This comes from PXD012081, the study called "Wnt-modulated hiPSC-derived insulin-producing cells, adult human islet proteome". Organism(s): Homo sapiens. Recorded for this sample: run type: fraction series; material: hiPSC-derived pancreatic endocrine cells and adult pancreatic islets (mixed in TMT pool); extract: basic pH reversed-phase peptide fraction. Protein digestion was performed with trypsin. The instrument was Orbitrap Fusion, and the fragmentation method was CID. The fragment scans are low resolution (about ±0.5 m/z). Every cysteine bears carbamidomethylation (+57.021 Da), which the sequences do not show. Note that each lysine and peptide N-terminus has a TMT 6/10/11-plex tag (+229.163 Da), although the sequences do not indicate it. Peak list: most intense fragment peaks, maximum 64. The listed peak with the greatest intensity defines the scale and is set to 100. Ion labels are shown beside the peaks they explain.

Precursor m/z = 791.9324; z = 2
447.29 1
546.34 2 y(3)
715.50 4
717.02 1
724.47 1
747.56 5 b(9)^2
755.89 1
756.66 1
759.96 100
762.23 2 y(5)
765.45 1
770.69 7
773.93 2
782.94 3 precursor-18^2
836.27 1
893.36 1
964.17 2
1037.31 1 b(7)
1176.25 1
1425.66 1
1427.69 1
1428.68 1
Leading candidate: LM(ox)EAMSEVKA, high; or LMEAM(ox)SEVKA, very low
Localization is not certain.
Modifications: oxidation on M2; Share of listed intensity explained: 10%; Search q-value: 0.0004; Protein's organism: Homo sapiens